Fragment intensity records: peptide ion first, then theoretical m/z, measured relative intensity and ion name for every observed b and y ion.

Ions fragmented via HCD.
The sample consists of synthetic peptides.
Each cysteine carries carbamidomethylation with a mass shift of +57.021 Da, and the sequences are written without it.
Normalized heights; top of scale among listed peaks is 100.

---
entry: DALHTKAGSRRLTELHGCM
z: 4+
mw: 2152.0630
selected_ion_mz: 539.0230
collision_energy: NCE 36
m_z: [150.058, 187.071, 300.155, 310.089, 367.110, 436.249, 437.214, 469.932, 504.169, 512.946, 538.262, 539.277, 550.641, 572.959, 596.327, 597.329, 615.334, 618.646, 636.819, 653.871, 656.340, 668.678, 704.394, 768.916, 808.411, 825.458, 858.935]
i: [50, 35, 4, 32, 7, 5, 14, 5, 4, 14, 3, 100, 21, 30, 22, 17, 41, 51, 8, 4, 17, 13, 11, 13, 8, 14, 10]
assignment: ["y1", "b2", "b3", "y2", "y3", "b12^3", "b4", "b13^3", "y4", "b14^3", "b5", "y14^3", "b15^3", "y15^3", "b16^3", "b11^2", "b17^3", "y16^3", "y10^2", "b12^2", "y17^3", "b18^3", "b13^2", "b14^2", "y14^2", "b15^2", "y15^2"]

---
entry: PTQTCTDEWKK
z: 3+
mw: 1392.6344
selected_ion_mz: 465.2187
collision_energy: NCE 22
m_z: [147.113, 199.108, 231.147, 275.208, 295.668, 327.166, 353.182, 403.706, 428.214, 461.287, 483.721, 534.245, 588.245, 590.330, 598.274, 648.798, 689.292, 705.357, 804.319, 806.404, 933.362, 966.435, 1067.483, 1119.441]
i: [10, 17, 6, 5, 8, 6, 6, 7, 10, 13, 7, 19, 9, 11, 48, 100, 1, 23, 10, 16, 5, 4, 6, 3]
assignment: ["y1", "b2", "y3^2", "y2", "y4^2", "b3", "y5^2", "y6^2", "b4", "y3", "y7^2", "y8^2", "b5", "y4", "y9^2", "y10^2", "b6", "y5", "b7", "y6", "b8", "y7", "y8", "b9"]

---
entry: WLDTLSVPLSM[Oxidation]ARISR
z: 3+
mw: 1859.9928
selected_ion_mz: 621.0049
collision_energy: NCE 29
m_z: [175.119, 262.151, 300.171, 415.198, 418.724, 475.266, 516.245, 523.792, 573.327, 616.843, 629.329, 673.385, 723.909, 743.890, 749.409, 781.422, 815.430, 836.441, 837.964, 1046.578]
i: [2, 1, 13, 5, 1, 1, 3, 27, 11, 54, 2, 20, 31, 1, 43, 100, 2, 1, 23, 2]
assignment: ["y1", "y2", "b2", "b3", "y7^2", "y8^2", "b4", "y9^2", "y10^2", "y11^2", "b5", "y12^2", "y13^2", "b13^2", "y6", "y14^2", "b7", "y7", "y15^2", "y9"]

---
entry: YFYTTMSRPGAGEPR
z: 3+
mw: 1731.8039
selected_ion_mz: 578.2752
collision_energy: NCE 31
m_z: [175.119, 272.172, 311.139, 342.177, 420.228, 458.236, 463.744, 474.202, 529.264, 529.273, 575.250, 579.788, 586.294, 630.312, 683.347, 711.843, 785.378, 926.480]
i: [4, 31, 17, 1, 1, 1, 4, 1, 9, 9, 1, 22, 1, 42, 6, 100, 16, 1]
assignment: ["y1", "y2", "b2", "y7^2", "y8^2", "y4", "y9^2", "b3", "y10^2", "y5", "b4", "y11^2", "y6", "y12^2", "y7", "y13^2", "y14^2", "y9"]

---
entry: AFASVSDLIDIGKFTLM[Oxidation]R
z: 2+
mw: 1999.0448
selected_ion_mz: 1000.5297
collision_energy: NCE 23
m_z: [678.309, 683.354, 762.908, 791.393, 855.958, 868.471, 891.477, 904.477, 981.555, 1019.504, 1096.582, 1132.589, 1209.666, 1322.750, 1437.777, 1524.809, 1623.877]
i: [33, 41, 21, 43, 44, 100, 78, 34, 100, 75, 87, 37, 73, 45, 44, 69, 21]
assignment: ["b7", "y5", "y13^2", "b8", "y15^2", "y7", "y16^2", "b9", "y8", "b10", "y9", "b11", "y10", "y11", "y12", "y13", "y14"]

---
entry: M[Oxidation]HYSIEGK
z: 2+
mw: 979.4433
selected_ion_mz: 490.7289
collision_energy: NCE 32
m_z: [147.113, 204.134, 285.102, 333.177, 389.165, 417.211, 446.261, 448.165, 533.293, 535.197, 648.281, 696.356, 777.324, 833.415]
i: [21, 100, 56, 24, 1, 37, 10, 28, 36, 15, 7, 80, 11, 13]
assignment: ["y1", "y2", "b2", "y3", "b6^2", "y7^2", "y4", "b3", "y5", "b4", "b5", "y6", "b6", "y7"]

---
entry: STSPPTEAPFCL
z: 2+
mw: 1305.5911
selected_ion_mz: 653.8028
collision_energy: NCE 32
m_z: [132.102, 189.087, 292.133, 439.201, 536.254, 607.291, 700.315, 736.333, 771.352, 868.405, 934.434, 1015.473, 1031.487]
i: [14, 8, 100, 13, 68, 32, 15, 6, 36, 5, 9, 7, 30]
assignment: ["y1", "b2", "y2", "y3", "y4", "y5", "b7", "y6", "b8", "b9", "y8", "b10", "y9"]

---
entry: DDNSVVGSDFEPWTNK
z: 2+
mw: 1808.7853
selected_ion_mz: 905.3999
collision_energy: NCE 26
m_z: [147.113, 231.061, 261.156, 345.104, 362.203, 432.136, 531.205, 548.283, 630.273, 640.301, 645.336, 687.294, 774.378, 889.353, 921.446, 1036.473, 1123.505, 1165.464, 1180.527, 1279.595, 1378.664, 1465.696]
i: [3, 4, 9, 11, 12, 30, 25, 3, 15, 2, 81, 1, 9, 1, 11, 14, 16, 4, 100, 74, 8, 2]
assignment: ["y1", "b2", "y2", "b3", "y3", "b4", "b5", "y4", "b6", "y11^2", "y5", "b7", "y6", "b9", "y7", "y8", "y9", "b11", "y10", "y11", "y12", "y13"]

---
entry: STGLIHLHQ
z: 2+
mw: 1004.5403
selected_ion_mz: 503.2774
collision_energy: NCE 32
m_z: [147.076, 189.087, 246.108, 267.643, 284.135, 324.185, 359.193, 380.727, 397.219, 409.238, 430.243, 459.761, 472.277, 534.278, 609.336, 647.362, 722.420, 760.446, 817.468, 859.478, 918.516]
i: [60, 48, 39, 8, 100, 16, 32, 11, 44, 61, 7, 38, 5, 77, 13, 71, 13, 11, 80, 10, 3]
assignment: ["y1", "b2", "b3", "y4^2", "y2", "y5^2", "b4", "y6^2", "y3", "y7^2", "b8^2", "y8^2", "b5", "y4", "b6", "y5", "b7", "y6", "y7", "b8", "y8"]

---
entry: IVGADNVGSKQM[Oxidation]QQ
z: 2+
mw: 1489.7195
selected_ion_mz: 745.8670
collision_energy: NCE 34
m_z: [147.076, 213.160, 270.181, 275.135, 341.218, 422.170, 456.245, 550.229, 570.288, 669.357, 678.324, 689.325, 765.356, 822.377, 921.446, 1035.489, 1150.516, 1216.599, 1221.553, 1278.574, 1344.658, 1377.643]
i: [24, 58, 57, 13, 6, 23, 10, 8, 12, 7, 19, 2, 17, 100, 20, 14, 14, 3, 3, 25, 1, 2]
assignment: ["y1", "b2", "b3", "y2", "b4", "y3", "b5", "y4", "b6", "b7", "y5", "y13^2", "y6", "y7", "y8", "y9", "y10", "b12", "y11", "y12", "b13", "y13"]

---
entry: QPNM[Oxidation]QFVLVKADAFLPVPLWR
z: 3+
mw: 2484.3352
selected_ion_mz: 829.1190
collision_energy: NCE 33
m_z: [175.119, 286.171, 384.232, 440.774, 487.197, 571.335, 670.404, 694.356, 706.906, 767.456, 812.982, 861.392, 880.540, 974.476, 1027.609, 1073.545, 1098.646, 1213.673, 1284.710, 1412.805]
i: [9, 3, 3, 3, 3, 21, 4, 2, 4, 100, 3, 6, 18, 6, 17, 8, 12, 10, 11, 5]
assignment: ["y1", "y4^2", "y6^2", "y7^2", "b4", "y4", "y5", "b12^2", "y12^2", "y6", "y14^2", "b7", "y7", "b8", "y8", "b9", "y9", "y10", "y11", "y12"]

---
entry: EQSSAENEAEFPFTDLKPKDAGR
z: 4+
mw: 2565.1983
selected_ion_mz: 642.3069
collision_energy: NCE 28
m_z: [175.119, 258.108, 303.178, 322.180, 442.769, 448.914, 497.937, 500.283, 503.210, 550.807, 564.630, 624.341, 632.252, 643.352, 672.867, 712.352, 741.362, 746.401, 770.373, 810.923, 846.441, 875.338, 910.963, 967.984, 1075.417]
i: [2, 4, 7, 3, 3, 26, 11, 2, 3, 7, 1, 14, 5, 59, 100, 2, 2, 32, 4, 25, 19, 5, 4, 2, 5]
assignment: ["y1", "b2", "y3", "y6^2", "y8^2", "y12^3", "y13^3", "y9^2", "b5", "y10^2", "y15^3", "y11^2", "b6", "y6", "y12^2", "y19^3", "y20^3", "y13^2", "y21^3", "y14^2", "y15^2", "b8", "y16^2", "y17^2", "b10"]

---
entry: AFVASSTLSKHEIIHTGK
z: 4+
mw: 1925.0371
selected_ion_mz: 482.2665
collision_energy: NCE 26
m_z: [147.113, 204.134, 219.113, 305.182, 318.181, 389.218, 399.229, 442.241, 455.261, 467.759, 476.250, 484.272, 495.608, 513.283, 536.962, 555.325, 569.984, 575.322, 619.007, 631.864, 668.409, 682.388, 725.904, 742.909, 769.420, 797.452, 804.939, 934.510]
i: [5, 2, 48, 6, 10, 2, 2, 7, 2, 5, 4, 8, 1, 30, 98, 4, 100, 10, 9, 8, 5, 12, 22, 2, 89, 3, 46, 3]
assignment: ["y1", "y2", "b2", "y3", "b3", "b4", "y7^2", "y4", "y12^3", "y8^2", "b5", "y13^3", "b14^3", "y14^3", "y15^3", "y5", "y16^3", "y10^2", "y17^3", "y11^2", "y6", "y12^2", "y13^2", "b14^2", "y14^2", "y7", "y15^2", "y8"]